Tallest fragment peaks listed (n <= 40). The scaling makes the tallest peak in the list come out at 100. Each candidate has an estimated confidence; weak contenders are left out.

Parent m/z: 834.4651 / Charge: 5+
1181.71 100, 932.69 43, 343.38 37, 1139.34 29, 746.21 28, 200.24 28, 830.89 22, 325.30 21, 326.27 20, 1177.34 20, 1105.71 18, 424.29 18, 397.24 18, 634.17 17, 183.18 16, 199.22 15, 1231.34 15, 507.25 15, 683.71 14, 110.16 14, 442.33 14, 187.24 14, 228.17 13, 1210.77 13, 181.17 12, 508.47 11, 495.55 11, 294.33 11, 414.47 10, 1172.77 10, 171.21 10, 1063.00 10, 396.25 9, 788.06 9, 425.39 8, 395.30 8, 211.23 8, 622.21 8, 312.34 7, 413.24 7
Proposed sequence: QVDVPTLTGAFGILASHVPTLQ[+0.9840]VLRPGLVVVHTEDGTTTK
Chance of being right: 25%
Other possibilities: QVDVPTLTGAFGILASHVPTLQVLRPGLVVVHTEDGTTTK as its M+1 isotope (10%); another sequence or form (65%)
Fragment ions (top candidate): 1181.71 -> y22^2, 343.38 -> b3, 200.24 -> a2, 830.89 -> p-18^5, 325.30 -> b3-18, 1177.34 -> y34^3 or b34-18^3, 1105.71 -> y32^3, 424.29 -> b4-18, 1231.34 -> y23^2, 507.25 -> y5, 110.16 -> Imm-H, 442.33 -> b4, 228.17 -> b2, 1210.77 -> y35^3, 495.55 -> y9^2, 1172.77 -> y22-18^2, 1063.00 -> y30^3, 211.23 -> b2-17, 622.21 -> y6

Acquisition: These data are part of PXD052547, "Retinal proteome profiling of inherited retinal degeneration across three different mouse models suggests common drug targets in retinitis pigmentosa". Source organism: Mus musculus. Sample details: material: retina; genotype: RhoP23H/WT heterozygous; health: retinitis pigmentosa model (autosomal dominant). Cleavage enzyme: trypsin. Mass spectrometer Orbitrap Fusion Lumos, fragmentation HCD. Fragment tolerance: 0.5 m/z.